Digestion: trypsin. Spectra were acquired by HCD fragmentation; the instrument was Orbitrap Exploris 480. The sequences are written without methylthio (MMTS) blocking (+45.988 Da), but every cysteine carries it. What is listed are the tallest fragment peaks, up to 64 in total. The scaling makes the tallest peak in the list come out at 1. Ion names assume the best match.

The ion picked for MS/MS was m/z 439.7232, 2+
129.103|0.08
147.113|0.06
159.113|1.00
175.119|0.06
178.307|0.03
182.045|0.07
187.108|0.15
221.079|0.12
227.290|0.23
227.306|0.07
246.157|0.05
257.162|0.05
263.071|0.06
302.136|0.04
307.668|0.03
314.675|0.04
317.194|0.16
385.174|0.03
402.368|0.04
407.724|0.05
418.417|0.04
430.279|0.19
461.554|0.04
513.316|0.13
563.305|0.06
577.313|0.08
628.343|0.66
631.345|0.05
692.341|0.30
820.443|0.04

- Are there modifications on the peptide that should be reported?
  Yes, this peptide carries oxidation on M4.

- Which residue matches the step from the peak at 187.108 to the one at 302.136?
  It works out to 115.028, which fits aspartate (D) (residue mass 115.027).

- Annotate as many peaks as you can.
  175.12 y1
246.16 y2
317.19 y3
430.28 y4
577.31 y5
692.34 y6
187.11 b2
302.14 b3
513.32 y5-CH4SO
628.34 y6-CH4SO
385.17 b4-CH4SO
159.11 a2
407.72 precursor-CH4SO^2
263.07 int. DM(ox)

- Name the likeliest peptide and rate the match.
  SVDM(ox)IAAR
Estimated probability: 0.99